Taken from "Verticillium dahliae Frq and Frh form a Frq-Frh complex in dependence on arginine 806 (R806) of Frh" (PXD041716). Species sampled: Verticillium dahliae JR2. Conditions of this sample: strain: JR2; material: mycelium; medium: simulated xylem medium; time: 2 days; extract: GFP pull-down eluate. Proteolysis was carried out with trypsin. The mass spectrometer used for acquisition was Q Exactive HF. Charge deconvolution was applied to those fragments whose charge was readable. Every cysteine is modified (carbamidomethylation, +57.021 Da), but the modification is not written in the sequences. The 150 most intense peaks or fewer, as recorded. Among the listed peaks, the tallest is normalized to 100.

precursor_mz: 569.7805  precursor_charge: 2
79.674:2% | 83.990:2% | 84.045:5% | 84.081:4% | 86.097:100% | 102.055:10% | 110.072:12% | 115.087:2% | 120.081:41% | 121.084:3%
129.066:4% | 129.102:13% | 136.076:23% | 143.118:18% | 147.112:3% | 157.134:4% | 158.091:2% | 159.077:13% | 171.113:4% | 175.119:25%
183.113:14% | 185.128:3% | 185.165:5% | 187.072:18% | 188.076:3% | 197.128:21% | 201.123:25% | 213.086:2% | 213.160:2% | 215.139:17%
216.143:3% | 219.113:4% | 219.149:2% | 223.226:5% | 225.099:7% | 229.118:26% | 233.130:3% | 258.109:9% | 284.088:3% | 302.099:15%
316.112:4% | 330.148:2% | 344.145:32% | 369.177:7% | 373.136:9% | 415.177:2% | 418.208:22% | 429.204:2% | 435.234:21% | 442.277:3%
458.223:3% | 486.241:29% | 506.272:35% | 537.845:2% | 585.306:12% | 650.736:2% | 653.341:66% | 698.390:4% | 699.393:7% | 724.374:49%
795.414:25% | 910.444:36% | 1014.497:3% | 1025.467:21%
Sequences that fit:
1. LDDAAFAPYR [0.99]
Modified residues: none | Formula: C52H75N13O16 | Precursor mass error: +0.9 ppm | Intensity explained: 71% | Cleavages seen: 8 of 9 | Observed mass: 1137.546 Da | Specificity: one end was not made by the enzyme | Residues the ladder does not order: P8-Y9
Fragment matches: imm L/I at 86.097; imm F at 120.081; imm F iso1 at 121.084; imm Y at 136.076; y1-NH3 at 158.091; DA-CO internal at 159.077; y1 at 175.119; DA internal at 187.072; DA internal iso1 at 188.076; a2 at 201.123; AF internal at 219.113; b2 at 229.118; DAA internal at 258.109; DDA internal at 302.099; b3 at 344.145; DDAA internal at 373.136; b4 at 415.177; y3-NH3 at 418.208; y3 at 435.234; y4 at 506.272; y5 at 653.341; y6 at 724.374; y7 at 795.414; y8 at 910.444; y9 at 1025.467